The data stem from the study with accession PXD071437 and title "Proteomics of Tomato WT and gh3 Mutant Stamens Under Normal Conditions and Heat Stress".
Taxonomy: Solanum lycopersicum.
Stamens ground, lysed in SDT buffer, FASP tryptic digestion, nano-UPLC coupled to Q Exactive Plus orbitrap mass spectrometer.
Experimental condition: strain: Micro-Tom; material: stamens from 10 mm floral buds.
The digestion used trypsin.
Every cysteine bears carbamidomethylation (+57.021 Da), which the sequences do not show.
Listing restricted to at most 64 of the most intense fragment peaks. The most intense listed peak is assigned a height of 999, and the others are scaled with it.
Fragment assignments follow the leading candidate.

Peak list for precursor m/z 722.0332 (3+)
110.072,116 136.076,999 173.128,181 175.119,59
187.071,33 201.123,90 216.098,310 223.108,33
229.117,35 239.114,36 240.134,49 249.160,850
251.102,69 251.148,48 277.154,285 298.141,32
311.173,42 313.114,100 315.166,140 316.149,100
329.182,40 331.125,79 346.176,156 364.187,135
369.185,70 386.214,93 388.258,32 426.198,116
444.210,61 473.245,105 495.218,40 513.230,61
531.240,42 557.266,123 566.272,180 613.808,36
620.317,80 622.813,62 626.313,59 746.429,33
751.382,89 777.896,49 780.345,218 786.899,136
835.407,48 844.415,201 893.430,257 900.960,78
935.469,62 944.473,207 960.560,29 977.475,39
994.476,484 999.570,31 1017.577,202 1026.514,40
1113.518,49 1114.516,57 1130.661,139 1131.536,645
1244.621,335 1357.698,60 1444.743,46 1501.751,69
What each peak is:
- immonium H, 110.072
- immonium Y, 136.076
- int(SL-CO), 173.128
- y_1, 175.119
- int(DA), 187.071
- int(SL), 201.123
- int(YS-CO), 223.108
- int(LD), 229.117
- int(HT), 239.114
- a_2, 249.160
- int(YS), 251.102
- int(IH), 251.148
- b_2, 277.154
- int(SLD-H2O), 298.141
- int(SLD), 316.149
- int(AGSI), 329.182
- int(DAGS), 331.125
- b_3-H2O, 346.176
- b_3, 364.187
- y_3-NH3, 369.185
- y_3, 386.214
- y_4, 473.245
- y_9-H2O^2, 557.266
- y_9^2, 566.272
- y_10-H2O^2, 613.808
- y_5, 620.317
- y_10^2, 622.813
- y_13^2, 751.382
- y_14-H2O^2, 777.896
- y_6, 780.345
- y_14^2, 786.899
- y_15-H2O^2, 835.407
- y_15^2, 844.415
- y_7, 893.430
- y_16^2, 900.960
- y_17-H2O^2, 935.469
- y_17^2, 944.473
- y_8, 994.476
- y_9-H2O, 1113.518
- y_9-NH3, 1114.516
- y_9, 1131.536
- y_10, 1244.621
- y_11, 1357.698
- y_12, 1444.743
- y_13, 1501.751
Hits:
#1 LYSLDAGSIIHTLCFSPNR | 0.99
Modified residues: only the fixed ones; Formula: C96H150N26O29S; Precursor mass error: -0.2 ppm; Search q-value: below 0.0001; Residues whose order the peaks leave open: L1-Y2, P17-N18
Further peaks fit a co-eluting peptide: TNVIGTLNMLGLAK/2 at m/z 722.91, with b_2 216.098, b_3 315.166, y_4 388.258, y_9 960.560, y_10 1017.577, y_11 1130.661